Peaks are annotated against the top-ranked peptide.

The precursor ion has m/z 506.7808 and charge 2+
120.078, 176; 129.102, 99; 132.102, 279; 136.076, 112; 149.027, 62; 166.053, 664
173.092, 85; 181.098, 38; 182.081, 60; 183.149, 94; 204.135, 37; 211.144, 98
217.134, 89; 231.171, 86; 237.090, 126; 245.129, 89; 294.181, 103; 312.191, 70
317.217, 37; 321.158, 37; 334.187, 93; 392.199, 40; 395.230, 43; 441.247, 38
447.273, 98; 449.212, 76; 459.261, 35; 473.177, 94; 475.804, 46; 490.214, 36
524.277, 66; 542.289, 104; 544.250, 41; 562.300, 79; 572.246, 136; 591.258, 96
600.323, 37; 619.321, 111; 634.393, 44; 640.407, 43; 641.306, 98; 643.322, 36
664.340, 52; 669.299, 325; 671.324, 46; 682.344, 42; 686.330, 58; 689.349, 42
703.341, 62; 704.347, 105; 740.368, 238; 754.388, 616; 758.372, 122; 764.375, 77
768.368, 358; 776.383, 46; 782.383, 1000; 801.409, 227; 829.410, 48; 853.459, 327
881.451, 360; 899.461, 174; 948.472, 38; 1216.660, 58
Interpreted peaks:
mz,ion
132.102,y1 +L
231.171,y2 +V
703.341,y6
899.461,y8 +PV
211.144,b2 +IP
447.273,b4 +VH
562.300,b5 +D
619.321,b6 +G
782.383,b7 +Y
881.451,b8 +V
764.375,b7-H2O
183.149,a2
754.388,a7
853.459,a8
334.187,int. PVH
449.212,int. PVHD
473.177,int. HDGY
669.299,int. PVHDGY
136.076,imm(Y)
Rank 1: IPVHDGYVL - 0.99
Calculated monoisotopic mass: 1011.5389 Da
Share of listed intensity explained: 50%
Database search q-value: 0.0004
Residues the ladder does not order: none

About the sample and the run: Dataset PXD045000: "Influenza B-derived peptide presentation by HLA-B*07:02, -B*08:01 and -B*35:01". The sample was prepared from Homo sapiens. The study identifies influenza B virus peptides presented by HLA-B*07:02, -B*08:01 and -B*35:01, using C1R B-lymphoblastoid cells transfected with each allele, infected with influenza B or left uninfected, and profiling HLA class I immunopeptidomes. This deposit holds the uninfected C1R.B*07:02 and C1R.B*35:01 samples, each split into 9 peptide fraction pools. Conditions of this sample: strain: C1R.B*35:01; material: B-lymphoblastoid cells; genotype: transfected with HLA-B*35:01; treatment: uninfected; extract: HLA class I peptides immunopurified with W6/32 antibody; fraction: pool 9. The peptides under study were measured in the absence of a protease digestion step. Mass spectrometer used: Q Exactive.